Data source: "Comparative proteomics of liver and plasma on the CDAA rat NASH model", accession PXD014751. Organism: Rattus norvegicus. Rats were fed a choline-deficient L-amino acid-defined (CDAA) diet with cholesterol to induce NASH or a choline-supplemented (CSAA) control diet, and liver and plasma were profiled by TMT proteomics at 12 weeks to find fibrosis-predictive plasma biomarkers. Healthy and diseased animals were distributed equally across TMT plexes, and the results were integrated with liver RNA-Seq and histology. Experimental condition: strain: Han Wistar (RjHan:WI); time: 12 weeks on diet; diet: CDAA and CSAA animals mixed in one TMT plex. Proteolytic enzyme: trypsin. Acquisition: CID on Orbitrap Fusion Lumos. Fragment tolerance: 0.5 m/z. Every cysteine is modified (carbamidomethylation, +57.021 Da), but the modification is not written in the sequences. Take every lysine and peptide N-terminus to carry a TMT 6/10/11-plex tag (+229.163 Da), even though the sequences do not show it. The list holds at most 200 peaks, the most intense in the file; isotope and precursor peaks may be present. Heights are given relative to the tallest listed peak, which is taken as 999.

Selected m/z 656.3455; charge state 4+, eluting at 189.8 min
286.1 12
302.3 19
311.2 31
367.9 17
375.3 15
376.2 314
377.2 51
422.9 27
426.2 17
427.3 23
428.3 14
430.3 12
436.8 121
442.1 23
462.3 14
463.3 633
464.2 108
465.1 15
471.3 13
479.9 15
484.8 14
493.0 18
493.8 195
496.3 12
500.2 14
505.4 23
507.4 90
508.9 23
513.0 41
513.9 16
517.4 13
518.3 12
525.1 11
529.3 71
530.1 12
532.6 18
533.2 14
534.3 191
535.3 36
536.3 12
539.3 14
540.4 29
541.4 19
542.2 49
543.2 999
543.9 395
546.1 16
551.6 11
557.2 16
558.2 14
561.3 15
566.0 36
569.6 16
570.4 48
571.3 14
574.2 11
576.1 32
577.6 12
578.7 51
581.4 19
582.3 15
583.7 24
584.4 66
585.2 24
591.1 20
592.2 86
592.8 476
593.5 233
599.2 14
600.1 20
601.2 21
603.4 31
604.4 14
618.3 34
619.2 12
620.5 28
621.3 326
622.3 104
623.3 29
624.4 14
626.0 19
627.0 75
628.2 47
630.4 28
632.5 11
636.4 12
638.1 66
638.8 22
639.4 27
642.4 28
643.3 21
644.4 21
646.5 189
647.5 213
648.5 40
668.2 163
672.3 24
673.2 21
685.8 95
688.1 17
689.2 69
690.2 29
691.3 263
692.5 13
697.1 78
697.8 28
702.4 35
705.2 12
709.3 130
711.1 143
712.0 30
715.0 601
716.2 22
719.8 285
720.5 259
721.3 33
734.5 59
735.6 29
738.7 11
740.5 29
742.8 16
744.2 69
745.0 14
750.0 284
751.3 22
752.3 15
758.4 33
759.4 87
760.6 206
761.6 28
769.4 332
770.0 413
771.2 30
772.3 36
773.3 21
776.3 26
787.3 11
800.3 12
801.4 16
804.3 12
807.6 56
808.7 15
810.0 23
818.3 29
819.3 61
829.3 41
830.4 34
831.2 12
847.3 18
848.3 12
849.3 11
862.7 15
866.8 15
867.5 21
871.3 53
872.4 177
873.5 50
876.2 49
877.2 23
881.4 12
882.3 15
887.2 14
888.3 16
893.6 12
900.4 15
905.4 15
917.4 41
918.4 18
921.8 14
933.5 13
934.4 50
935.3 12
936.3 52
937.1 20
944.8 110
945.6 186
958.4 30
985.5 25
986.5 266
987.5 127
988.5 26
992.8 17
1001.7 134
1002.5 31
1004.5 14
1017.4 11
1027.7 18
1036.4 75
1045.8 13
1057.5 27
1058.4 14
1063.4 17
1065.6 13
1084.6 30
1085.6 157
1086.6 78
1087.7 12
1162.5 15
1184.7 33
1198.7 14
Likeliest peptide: LGEDN[+0.9840]INVVEGNEQFISASK
Certainty: very likely
PTMs: deamidation on N5
Monoisotopic mass: 2621.3590 Da
Intensity explained: 38%
Backbone bonds with an ion: 13 of 19
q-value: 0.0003
Protein match: Serine protease 1 (PRSS1, P00760)
Residues: 73-92
Neutral mass: 2621.353 Da
Order taken from the database: L1-E3, E10-G11, N12-F15
Assignments: [(376.2, "y1"), (377.2, "y1 M+1"), (436.8, "b6^2"), (463.3, "y2"), (464.2, "y2 M+1"), (493.8, "b7^2"), (529.3, "b3"), (530.1, "b3 M+1"), (534.3, "y3"), (535.3, "y3 M+1"), (592.8, "b9^2"), (621.3, "y4"), (622.3, "y4 M+1"), (644.4, "b4"), (646.5, "y10-H2O^2"), (685.8, "b11^2"), (719.8, "y11^2"), (759.4, "b5"), (760.6, "y12-H2O^2"), (769.4, "y12^2"), (872.4, "b6"), (873.5, "b6 M+1"), (944.8, "b15^2"), (986.5, "b7"), (987.5, "b7 M+1"), (1001.7, "b16^2"), (1085.6, "b8"), (1086.6, "b8 M+1"), (1184.7, "b9")]